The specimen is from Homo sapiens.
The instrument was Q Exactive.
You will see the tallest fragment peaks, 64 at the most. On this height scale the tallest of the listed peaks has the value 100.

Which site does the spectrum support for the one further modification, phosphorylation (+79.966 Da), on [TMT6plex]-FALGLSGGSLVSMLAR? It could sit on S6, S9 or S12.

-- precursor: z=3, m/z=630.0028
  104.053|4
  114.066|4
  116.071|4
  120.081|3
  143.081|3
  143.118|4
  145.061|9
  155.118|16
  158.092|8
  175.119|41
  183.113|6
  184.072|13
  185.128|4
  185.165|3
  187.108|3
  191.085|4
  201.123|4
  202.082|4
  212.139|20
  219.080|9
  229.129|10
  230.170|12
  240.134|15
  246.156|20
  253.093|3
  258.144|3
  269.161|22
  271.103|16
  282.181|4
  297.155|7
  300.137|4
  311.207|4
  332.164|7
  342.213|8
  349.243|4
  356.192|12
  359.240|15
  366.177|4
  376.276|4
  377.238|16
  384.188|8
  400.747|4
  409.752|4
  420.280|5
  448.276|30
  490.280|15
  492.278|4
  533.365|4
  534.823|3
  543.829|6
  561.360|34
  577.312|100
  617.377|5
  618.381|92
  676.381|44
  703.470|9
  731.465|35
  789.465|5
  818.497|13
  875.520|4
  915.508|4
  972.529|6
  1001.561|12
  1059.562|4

S9, not S6, is consistent with b6 at 818.497 and b7 at 875.520. Evidence: y5 at 577.312, y6 at 676.381 and y7 at 789.465. Fits S9. Does not fit S12. The peptide is [TMT6plex]-FALGLSGGS[Phospho]LVSMLAR; the site is S9.

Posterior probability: 0.99
Matched peaks:
104.053 imm(M)
120.081 imm(F)
145.061 int. SG
158.092 y1-NH3
175.119 y1
183.113 int. LS-H2O
184.072 int. SGG-H2O
185.128 int. AL
187.108 int. VS
191.085 int. SM-CO
201.123 int. LS
202.082 int. SGG
219.080 int. SM
229.129 y2-NH3
230.170 cleaved tag
240.134 int. GLS-H2O
246.156 y2
258.144 int. GLS
332.164 int. SML
342.213 y3-NH3
349.243 a1
359.240 y3
377.238 b1
420.280 a2
448.276 b2
490.280 y4
533.365 a3
561.360 b3
577.312 y5
618.381 b4
676.381 y6
703.470 a5
731.465 b5
789.465 y7
818.497 b6
875.520 b7
915.508 y9-H3PO4
972.529 y10-H3PO4
1001.561 b9-H3PO4
1059.562 y11-H3PO4